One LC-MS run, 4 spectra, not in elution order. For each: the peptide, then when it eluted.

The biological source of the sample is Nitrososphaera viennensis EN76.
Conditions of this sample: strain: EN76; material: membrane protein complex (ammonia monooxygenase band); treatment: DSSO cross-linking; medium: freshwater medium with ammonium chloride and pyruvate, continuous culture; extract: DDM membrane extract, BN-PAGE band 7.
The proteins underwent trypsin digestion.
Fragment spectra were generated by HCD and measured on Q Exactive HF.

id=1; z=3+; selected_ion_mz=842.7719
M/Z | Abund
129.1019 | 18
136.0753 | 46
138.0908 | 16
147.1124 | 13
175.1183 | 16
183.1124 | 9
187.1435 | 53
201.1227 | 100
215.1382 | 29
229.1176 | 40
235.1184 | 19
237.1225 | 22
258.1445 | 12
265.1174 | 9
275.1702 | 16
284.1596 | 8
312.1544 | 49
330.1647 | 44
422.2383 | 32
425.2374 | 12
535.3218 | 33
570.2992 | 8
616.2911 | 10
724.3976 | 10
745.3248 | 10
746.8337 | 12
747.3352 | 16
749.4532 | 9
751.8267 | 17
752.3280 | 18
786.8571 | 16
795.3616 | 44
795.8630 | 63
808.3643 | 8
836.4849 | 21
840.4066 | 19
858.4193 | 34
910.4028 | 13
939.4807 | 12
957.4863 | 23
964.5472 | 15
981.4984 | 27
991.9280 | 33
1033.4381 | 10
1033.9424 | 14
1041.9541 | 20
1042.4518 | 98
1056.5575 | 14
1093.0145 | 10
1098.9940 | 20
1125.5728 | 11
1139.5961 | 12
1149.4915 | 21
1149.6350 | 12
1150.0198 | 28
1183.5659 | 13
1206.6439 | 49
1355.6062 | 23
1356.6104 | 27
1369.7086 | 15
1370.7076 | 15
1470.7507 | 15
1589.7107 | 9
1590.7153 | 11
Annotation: 1206.6439 is y11, 136.0753 is immonium Y, 858.4193 is b8, 535.3218 is y4, 422.2383 is y3, 215.1382 is a2, 957.4863 is b9, 836.4849 is y7, 235.1184 is b4-NH3++, 840.4066 is b8-H2O, 129.1019 is y1-H2O, 275.1702 is y2, 138.0908 is y2++, 1370.7076 is y12 iso1, 1369.7086 is y12, 1470.7507 is y13, 964.5472 is y8, 1056.5575 is b10, 147.1124 is y1, 258.1445 is y2-NH3, 1139.5961 is b11-H2O, 939.4807 is b9-H2O, 749.4532 is y6, 570.2992 is b11-H2O++
Hits:
* ELKDGDSIVVTYGGQQSTILFQK, 0.99
Elution time: 78.5 minutes

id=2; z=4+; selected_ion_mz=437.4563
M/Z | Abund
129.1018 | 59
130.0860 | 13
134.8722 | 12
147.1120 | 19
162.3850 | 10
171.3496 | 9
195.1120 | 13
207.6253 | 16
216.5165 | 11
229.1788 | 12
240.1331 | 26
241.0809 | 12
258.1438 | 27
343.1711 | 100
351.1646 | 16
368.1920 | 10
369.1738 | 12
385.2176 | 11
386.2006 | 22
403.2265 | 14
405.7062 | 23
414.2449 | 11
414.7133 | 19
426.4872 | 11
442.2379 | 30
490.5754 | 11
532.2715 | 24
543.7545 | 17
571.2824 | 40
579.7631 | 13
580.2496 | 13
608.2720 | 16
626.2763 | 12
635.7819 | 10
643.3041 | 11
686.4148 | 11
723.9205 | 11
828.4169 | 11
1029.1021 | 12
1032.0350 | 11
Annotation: 343.1711 is b3, 129.1018 is y1-H2O, 571.2824 is b5, 442.2379 is b4, 258.1438 is y2-NH3, 532.2715 is y4, 405.7062 is b7-H2O++, 386.2006 is y3-NH3, 147.1120 is y1, 414.7133 is b7++, 543.7545 is b9++, 608.2720 is b10++, 403.2265 is y3, 130.0860 is y1-NH3, 580.2496 is y9-NH3++, 579.7631 is y9-H2O++, 385.2176 is y3-H2O, 643.3041 is y5-H2O, 414.2449 is a4, 828.4169 is b7
Hits:
* REGVEKEEEEEQQK, 0.99
Elution time: 13.6 minutes

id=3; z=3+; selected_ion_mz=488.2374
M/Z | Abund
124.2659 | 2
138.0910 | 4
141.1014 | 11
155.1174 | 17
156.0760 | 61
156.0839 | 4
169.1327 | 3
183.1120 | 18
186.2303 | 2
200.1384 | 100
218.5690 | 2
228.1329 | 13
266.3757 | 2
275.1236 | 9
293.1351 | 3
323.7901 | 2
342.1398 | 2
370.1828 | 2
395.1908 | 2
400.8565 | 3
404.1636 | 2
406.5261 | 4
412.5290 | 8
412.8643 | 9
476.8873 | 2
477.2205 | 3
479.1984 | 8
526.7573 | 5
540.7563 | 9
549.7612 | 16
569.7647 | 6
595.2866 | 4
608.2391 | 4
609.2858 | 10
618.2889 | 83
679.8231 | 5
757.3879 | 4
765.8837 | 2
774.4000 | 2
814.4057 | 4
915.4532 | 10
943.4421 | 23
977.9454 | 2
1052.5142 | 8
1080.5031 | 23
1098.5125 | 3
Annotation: 200.1384 is a2, 618.2889 is y11++, 156.0760 is y1, 228.1329 is b2, 609.2858 is y11-H2O++, 412.8643 is y11+++ iso1, 275.1236 is y2-H2O, 412.5290 is y11+++, 479.1984 is y4, 569.7647 is y10++, 608.2391 is y5, 293.1351 is y2, 404.1636 is y3-H2O
Hits:
* NLPVRSSTEGEHH, 0.99
Elution time: 14.7 minutes

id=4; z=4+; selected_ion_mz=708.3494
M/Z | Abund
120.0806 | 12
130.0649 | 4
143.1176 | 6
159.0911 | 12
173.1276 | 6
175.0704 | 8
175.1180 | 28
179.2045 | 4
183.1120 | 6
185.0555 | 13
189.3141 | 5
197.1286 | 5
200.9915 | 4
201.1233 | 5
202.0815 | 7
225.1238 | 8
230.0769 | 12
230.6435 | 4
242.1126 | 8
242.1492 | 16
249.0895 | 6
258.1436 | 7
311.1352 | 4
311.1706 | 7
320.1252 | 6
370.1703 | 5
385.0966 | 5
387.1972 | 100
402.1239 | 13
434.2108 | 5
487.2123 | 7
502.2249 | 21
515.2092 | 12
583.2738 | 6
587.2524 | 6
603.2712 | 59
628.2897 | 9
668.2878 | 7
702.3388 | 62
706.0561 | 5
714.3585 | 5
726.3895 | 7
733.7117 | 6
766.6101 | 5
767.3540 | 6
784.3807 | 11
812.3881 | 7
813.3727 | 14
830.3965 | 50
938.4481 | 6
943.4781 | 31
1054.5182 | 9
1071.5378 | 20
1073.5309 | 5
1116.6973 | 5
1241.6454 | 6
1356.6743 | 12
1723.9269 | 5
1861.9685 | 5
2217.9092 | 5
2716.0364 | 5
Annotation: 387.1972 is y3, 702.3388 is y6, 603.2712 is y5, 830.3965 is y7, 943.4781 is y8, 175.1180 is y1, 502.2249 is y4, 1071.5378 is y9, 242.1492 is internal IQ, 813.3727 is y7-NH3, 402.1239 is b4, 230.0769 is b2, 515.2092 is b5, 784.3807 is b8, 628.2897 is b6, 1054.5182 is y9-NH3, 487.2123 is a5, 258.1436 is internal GVT, 668.2878 is b7-NH3, 202.0815 is a2, 812.3881 is y7-H2O, 767.3540 is b8-NH3, 183.1120 is internal VT-H2O, 173.1276 is internal VT-CO, 1241.6454 is y11, 320.1252 is internal TM(ox)A, 249.0895 is internal TM(ox), 938.4481 is b10-H2O, 370.1703 is y3-NH3, 1073.5309 is y20++, 385.0966 is b4-NH3, 201.1233 is internal VT
Hits:
* NDDGLLGVTASITM(ox)ANGIQLQVTDPDR, 0.99
Elution time: 121.6 minutes